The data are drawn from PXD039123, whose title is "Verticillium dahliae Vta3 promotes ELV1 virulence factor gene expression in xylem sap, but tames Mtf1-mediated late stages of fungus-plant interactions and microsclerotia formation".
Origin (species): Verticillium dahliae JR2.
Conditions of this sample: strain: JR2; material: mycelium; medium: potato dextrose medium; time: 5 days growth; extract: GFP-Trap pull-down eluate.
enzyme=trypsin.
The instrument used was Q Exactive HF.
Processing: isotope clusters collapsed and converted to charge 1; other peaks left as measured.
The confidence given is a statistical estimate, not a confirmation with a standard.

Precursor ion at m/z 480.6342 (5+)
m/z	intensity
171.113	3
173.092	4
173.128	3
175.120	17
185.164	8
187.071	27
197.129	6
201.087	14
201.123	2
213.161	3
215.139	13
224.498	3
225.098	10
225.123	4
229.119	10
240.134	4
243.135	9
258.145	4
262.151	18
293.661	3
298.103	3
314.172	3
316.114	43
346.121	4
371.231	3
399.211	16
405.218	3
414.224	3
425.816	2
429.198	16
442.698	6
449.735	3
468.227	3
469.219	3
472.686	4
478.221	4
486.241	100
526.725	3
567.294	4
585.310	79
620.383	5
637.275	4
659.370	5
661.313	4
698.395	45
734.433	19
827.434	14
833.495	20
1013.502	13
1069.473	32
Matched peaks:
- y1 +R, 175.120
- y2 +S, 262.151
- y3 +H, 399.211
- y4 +S, 486.241
- y5 +V, 585.310
- y6 +L, 698.395
- y7 +E, 827.434
- y7++, 414.224
- y8++ +A, 449.735
- y9 +D, 1013.502
- b2 +KE, 258.145
- b3 +I, 371.231
- b7++, 442.698
- b8++ +A, 478.221
- b9 +N, 1069.473
- b11++ +FG, 637.275
- y4-H2O, 468.227
- y4-NH3, 469.219
- y5-H2O, 567.294
- y7-H2O++, 405.218
- b2-H2O, 240.134
- b9-NH3++, 526.725
- internal GL, 171.113
- internal AE-CO, 173.092
- internal LV-CO, 185.164
- internal DA, 187.071
- internal AE, 201.087
- internal LD-CO, 201.123
- internal LV, 213.161
- internal EI-CO, 215.139
- internal SH, 225.098
- internal EI-H2O, 225.123
- internal LD, 229.119
- internal EI, 243.135
- internal DAE-H2O, 298.103
- internal AEL, 314.172
- internal DAE, 316.114
- internal C(cam)AN, 346.121
- internal LDAE, 429.198
Best match: KEIESHC(cam)ANFGLDAELVSHSR
Est. probability: 0.99
Modified residues: carbamidomethylation on C7 | Calculated monoisotopic mass: 2398.1336 Da | Share of listed intensity explained: 88% | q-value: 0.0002 | Precursor neutral mass: 2398.135 Da | Stretches of unproven order: K1-E2, E4-C7, F10-G11